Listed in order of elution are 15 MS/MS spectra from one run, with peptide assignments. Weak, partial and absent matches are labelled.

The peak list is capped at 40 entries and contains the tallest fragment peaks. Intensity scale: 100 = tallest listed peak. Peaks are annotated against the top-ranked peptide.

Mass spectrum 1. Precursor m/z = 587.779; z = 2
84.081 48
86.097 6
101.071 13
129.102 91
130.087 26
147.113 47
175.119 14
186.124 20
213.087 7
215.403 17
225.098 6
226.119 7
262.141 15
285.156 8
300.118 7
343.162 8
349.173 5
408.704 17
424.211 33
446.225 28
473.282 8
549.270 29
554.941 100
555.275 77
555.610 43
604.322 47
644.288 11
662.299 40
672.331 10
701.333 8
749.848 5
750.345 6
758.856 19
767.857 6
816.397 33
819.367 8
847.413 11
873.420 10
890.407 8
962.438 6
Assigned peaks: {"y6": 672.331, "y7": 819.367, "y8": 890.407, "b3": 285.156, "a2": 129.102, "immonium Q": 101.071}
Best match: VGQAM[Oxidation]ASTEEK[Label:13C(6)15N(2)]
Confidence: 35%
Other contenders: KGPEADSEWR, 15%
Another sequence also explains some of the peaks.

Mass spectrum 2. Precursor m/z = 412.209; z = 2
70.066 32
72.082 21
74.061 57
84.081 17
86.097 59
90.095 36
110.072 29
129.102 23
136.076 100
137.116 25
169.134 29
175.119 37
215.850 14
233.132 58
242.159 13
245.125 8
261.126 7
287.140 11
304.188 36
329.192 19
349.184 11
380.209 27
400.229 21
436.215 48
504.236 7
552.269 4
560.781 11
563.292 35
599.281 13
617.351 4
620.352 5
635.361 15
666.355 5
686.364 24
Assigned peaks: {"y2": 242.159, "y3": 329.192, "y4": 400.229, "y5": 563.292, "b2": 261.126, "y1-H2O": 137.116, "a2": 233.132, "p-CH4SO++": 380.209, "immonium L/I": 86.097, "immonium Y": 136.076}
Best match: M[Oxidation]IYASSK[Label:13C(6)15N(2)]
Confidence: 70%

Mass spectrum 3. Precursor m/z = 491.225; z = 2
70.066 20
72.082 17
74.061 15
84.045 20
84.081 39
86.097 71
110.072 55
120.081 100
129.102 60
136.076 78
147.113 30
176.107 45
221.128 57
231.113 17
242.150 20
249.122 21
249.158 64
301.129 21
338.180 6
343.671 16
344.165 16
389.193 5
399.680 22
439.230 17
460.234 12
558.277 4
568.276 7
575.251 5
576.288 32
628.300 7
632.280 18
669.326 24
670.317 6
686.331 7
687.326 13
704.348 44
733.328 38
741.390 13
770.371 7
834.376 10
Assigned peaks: {"y3": 389.193, "y4": 460.234, "y5": 575.251, "y6": 632.280, "y7": 733.328, "y8": 834.376, "b2": 249.122, "y7-CH4SO": 669.326, "b2-H2O": 231.113, "a2": 221.128, "immonium T": 74.061, "immonium F": 120.081}
Best match: FTTGDAM[Oxidation]SK[Label:13C(6)15N(2)]
Confidence: 90%

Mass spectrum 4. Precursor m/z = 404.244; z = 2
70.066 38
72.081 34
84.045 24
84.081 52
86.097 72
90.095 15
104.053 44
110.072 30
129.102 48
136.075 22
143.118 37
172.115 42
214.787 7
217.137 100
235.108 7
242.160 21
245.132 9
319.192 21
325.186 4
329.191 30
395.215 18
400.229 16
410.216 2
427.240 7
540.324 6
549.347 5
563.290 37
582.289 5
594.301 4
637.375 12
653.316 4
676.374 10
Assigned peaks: {"y2": 242.160, "y4": 427.240, "y5": 540.324, "y6": 637.375, "y6++": 319.192, "y4-NH3": 410.216, "a2": 143.118, "int PLN": 325.186, "immonium P": 70.066, "immonium V": 72.081, "immonium L/I": 86.097}
Best match: AVPLNASK[Label:13C(6)15N(2)]
Confidence: 70%

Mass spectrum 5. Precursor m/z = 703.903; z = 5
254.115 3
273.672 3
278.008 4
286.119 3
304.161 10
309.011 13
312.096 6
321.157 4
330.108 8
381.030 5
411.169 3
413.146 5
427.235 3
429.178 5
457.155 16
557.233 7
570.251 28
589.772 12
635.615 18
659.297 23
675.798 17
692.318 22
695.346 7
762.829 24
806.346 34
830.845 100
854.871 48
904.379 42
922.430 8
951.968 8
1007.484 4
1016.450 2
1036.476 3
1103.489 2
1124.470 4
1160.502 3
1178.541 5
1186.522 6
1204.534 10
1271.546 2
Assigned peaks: {"y2": 304.161, "y9": 1007.484, "y11": 1178.541, "y11++": 589.772, "y13++": 675.798, "y15++": 762.829, "y16++": 806.346, "y17++": 854.871, "y17+++": 570.251, "b10": 1016.450, "b11": 1103.489, "b12": 1204.534, "b16++": 830.845, "b17++": 904.379, "b12-H2O": 1186.522, "int PEDD": 457.155}
Best match: TSGSGFHREGSTPEDDFPSSSGN[Deamidated]GNKASNSSEER
Confidence: 90%

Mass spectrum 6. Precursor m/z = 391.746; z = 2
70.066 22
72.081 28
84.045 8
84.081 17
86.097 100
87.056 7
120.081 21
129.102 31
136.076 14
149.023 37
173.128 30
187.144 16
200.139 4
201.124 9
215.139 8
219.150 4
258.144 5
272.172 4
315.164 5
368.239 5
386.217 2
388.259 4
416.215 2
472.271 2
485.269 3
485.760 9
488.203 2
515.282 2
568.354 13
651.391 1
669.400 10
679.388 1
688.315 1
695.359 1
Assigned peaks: {"y3": 368.239, "y5": 568.354, "y6": 669.400, "b2": 215.139, "y6-H2O": 651.391, "a2": 187.144, "int SL-CO": 173.128, "int SL": 201.124, "int SLN": 315.164, "int TSLN": 416.215, "immonium V": 72.081, "immonium L/I": 86.097, "immonium N": 87.056}
Best match: LTSLNVK[Label:13C(6)15N(2)]
Confidence: 40%

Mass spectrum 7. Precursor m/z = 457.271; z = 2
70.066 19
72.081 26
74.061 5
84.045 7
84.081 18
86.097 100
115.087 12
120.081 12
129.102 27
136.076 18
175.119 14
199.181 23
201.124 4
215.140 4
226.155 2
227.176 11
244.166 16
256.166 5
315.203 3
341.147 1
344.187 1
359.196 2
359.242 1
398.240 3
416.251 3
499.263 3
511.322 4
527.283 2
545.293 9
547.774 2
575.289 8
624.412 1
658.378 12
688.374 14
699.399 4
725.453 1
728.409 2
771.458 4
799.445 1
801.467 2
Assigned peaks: {"y2": 256.166, "y4": 398.240, "y5": 511.322, "y6": 624.412, "y7": 725.453, "b7": 658.378, "a1": 74.061, "immonium L/I": 86.097}
Best match: TSTILAAAR[Label:13C(6)15N(4)]
Confidence: 65%

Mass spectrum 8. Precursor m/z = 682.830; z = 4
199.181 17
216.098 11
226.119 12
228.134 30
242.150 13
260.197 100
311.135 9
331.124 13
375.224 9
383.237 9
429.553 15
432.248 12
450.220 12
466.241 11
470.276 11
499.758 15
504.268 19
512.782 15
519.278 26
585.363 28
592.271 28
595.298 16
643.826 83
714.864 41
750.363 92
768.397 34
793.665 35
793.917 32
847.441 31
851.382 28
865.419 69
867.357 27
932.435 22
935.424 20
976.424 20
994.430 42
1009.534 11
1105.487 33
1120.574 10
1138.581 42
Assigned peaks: {"y2": 260.197, "y3": 375.224, "y4": 432.248, "y5": 519.278, "y8": 750.363, "y10": 994.430, "y18++": 932.435, "y10-H2O": 976.424, "b9-H2O": 847.441, "int LSHQ": 466.241}
Best match: AALSHQLGSPSNKDSLQEN[Deamidated]GSSSGDLK
Confidence: 90%

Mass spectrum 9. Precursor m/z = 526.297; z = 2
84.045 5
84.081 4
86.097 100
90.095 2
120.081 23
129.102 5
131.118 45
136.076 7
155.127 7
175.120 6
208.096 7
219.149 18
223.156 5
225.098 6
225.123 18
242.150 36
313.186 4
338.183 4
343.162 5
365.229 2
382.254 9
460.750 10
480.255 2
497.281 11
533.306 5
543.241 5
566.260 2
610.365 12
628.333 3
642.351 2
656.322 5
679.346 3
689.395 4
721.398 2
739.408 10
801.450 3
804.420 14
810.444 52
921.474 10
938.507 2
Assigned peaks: {"y1": 155.127, "y3": 382.254, "y4": 497.281, "y5": 610.365, "y6": 739.408, "y7": 810.444, "y8": 938.507, "b2": 242.150, "b3": 313.186, "y3-NH3": 365.229, "y4-NH3": 480.255, "y6-H2O": 721.398, "y8-NH3": 921.474, "y8-H2O++": 460.750, "b2-NH3": 225.123, "int IDN": 343.162, "immonium E-H2O": 84.045, "immonium L/I": 86.097}
Best match: LQAEIDNIK[Label:13C(6)15N(2)]
Confidence: 99%

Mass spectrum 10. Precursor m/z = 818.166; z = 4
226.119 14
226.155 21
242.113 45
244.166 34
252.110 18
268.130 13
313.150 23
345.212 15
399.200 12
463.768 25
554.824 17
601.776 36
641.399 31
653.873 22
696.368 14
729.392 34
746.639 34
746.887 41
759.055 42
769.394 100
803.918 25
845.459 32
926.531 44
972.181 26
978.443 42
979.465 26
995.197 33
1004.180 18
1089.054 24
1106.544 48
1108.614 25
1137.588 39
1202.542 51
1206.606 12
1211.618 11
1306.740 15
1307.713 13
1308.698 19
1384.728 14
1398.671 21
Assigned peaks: {"y2": 244.166, "y3": 345.212, "y6": 641.399, "y9": 926.531, "y9++": 463.768, "y11": 1206.606, "y30+++": 1004.180, "b23++": 1089.054, "y2-H2O": 226.155, "y11-H3PO4++": 554.824, "y13-H3PO4": 1306.740, "y13-H3PO4++": 653.873, "b3-H2O": 242.113, "int PSQ": 313.150, "int QVNG": 399.200}
Best match: ASTPSQVNGITGAKSPAPSNPTLS[Phospho]PSTPAKTPK
Confidence: 85%

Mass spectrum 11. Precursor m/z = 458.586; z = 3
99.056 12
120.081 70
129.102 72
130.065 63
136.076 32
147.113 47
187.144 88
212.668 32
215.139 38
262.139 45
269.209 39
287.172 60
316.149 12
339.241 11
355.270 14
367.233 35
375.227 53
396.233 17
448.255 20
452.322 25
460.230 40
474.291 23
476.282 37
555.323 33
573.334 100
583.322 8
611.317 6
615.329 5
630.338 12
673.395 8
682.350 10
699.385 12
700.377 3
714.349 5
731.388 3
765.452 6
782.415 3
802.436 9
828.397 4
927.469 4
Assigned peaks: {"y4": 460.230, "y6": 630.338, "y7": 731.388, "b2": 215.139, "y4-CH4SO": 396.233, "y7-NH3": 714.349, "y8-CH4SO": 782.415, "y8-H2O": 828.397, "y9-H2O": 927.469, "a2": 187.144}
Best match: TLTIVDTGIGM[Oxidation]TK[Label:13C(6)15N(2)]
Confidence: 25%
Other contenders: TLTLVDTGIGM[Oxidation]TK[Label:13C(6)15N(2)], 25%
These differ only by I and L, which have the same mass.

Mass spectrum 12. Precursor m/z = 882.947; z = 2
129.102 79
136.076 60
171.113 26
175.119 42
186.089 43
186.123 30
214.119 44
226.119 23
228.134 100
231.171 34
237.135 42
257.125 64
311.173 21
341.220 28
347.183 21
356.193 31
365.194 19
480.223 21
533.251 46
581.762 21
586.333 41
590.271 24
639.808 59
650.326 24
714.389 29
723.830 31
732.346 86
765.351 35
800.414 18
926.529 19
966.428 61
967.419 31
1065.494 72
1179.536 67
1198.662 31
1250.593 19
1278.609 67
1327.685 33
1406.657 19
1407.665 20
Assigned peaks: {"y2": 231.171, "b2": 237.135, "b3": 365.194, "b4": 480.223, "b6": 650.326, "b7": 765.351, "b9": 966.428, "b10": 1065.494, "b10++": 533.251, "b11": 1179.536, "b11++": 590.271, "b12": 1278.609, "b12++": 639.808, "b13": 1406.657, "b14++": 732.346, "y4-H2O": 341.220, "b3-H2O": 347.183, "b11-NH3++": 581.762, "b14-NH3++": 723.830, "int GL": 171.113, "int QG": 186.089, "int NV-CO": 186.123, "int NV": 214.119, "int VQ": 228.134, "int QGA": 257.125, "int VQGA": 356.193, "b13 isotope": 1407.665}
Best match: HVQN[Deamidated]GLDSNVNVQGAVL
Confidence: 98%

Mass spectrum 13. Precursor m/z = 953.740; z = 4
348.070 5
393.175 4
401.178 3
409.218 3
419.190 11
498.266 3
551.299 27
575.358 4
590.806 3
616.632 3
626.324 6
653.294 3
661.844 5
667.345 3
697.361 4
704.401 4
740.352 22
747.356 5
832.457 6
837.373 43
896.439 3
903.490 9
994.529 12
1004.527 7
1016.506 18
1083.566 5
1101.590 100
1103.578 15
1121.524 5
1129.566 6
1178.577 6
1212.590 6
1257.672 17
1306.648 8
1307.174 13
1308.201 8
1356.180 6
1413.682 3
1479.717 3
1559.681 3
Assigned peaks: {"y5": 575.358, "y6": 704.401, "y7": 832.457, "y8": 903.490, "y9": 1004.527, "y10": 1101.590, "y10++": 551.299, "y12": 1257.672, "b19++": 1016.506, "b25++": 1306.648, "b26++": 1356.180, "b5-H2O": 498.266, "b23-H2O++": 1212.590}
Best match: LAPFSGVKQEQLS[Phospho]PRGQAGPPESLGVPTAQETSVLR
Confidence: 65%
Other contenders: LAPFS[Phospho]GVKQEQLSPRGQAGPPESLGVPTAQETSVLR, 15%
Same sequence; the site is what is uncertain.

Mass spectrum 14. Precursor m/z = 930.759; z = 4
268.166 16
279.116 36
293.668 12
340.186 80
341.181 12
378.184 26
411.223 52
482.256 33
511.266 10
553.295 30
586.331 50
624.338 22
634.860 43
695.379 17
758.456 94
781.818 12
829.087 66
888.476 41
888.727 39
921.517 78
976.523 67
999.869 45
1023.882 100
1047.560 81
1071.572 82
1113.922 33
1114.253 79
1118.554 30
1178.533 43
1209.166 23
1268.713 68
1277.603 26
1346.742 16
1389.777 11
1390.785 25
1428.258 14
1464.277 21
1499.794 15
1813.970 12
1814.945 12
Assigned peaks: {"y6": 758.456, "y7": 921.517, "y9++": 586.331, "y10": 1268.713, "y10++": 634.860, "y15": 1813.970, "y22++": 1346.742, "y23++": 1428.258, "y25+++": 999.869, "y29+++": 1113.922, "b3": 268.166, "int PLE": 340.186, "int PLEA": 411.223, "int YPHL": 511.266, "int PLEAAA": 553.295, "y29+++ isotope": 1114.253}
Best match: GIPLEAAAAAYYLPR[Dimethyl]HLAPSPTYPHLYPPYLIR
Confidence: 35%

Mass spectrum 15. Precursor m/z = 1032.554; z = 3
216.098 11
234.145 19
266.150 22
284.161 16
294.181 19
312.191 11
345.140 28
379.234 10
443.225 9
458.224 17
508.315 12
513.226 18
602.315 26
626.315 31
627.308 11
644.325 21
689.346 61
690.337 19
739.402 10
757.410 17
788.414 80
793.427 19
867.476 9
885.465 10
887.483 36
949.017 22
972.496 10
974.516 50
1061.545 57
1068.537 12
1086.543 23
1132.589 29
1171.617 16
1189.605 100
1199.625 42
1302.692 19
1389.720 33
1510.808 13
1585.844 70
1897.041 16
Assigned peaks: {"y2": 234.145, "y6": 602.315, "y7": 689.346, "y8": 788.414, "y9": 887.483, "y10": 974.516, "y11": 1061.545, "y12": 1132.589, "y13": 1189.605, "y14": 1302.692, "y15": 1389.720, "y17": 1585.844, "y17++": 793.427, "y20": 1897.041, "y20++": 949.017, "b2": 216.098, "b3": 345.140, "b4": 458.224, "b6": 644.325, "b7": 757.410, "b8": 885.465, "b9": 972.496, "b11": 1086.543, "b12": 1199.625, "b15": 1510.808, "b6-H2O": 626.315, "b7-H2O": 739.402, "b11-H2O": 1068.537, "int PVS-H2O": 266.150, "int PVS": 284.161, "int IPT-H2O": 294.181, "int IPT": 312.191, "int PTLPV": 508.315}
Best match: TNEISVIQSGGIPTLPVSLGASSVVSN[Ammonia-loss]GTISK
Confidence: 70%

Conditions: The sample analysed here came from Mus musculus. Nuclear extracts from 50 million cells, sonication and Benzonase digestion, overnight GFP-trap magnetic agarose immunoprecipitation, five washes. Recorded for this sample: material: nuclear extract; extract: GFP-trap immunoprecipitate. The protease here was trypsin. The mass spectrometer used was Q Exactive HF-X, with HCD as the fragmentation method.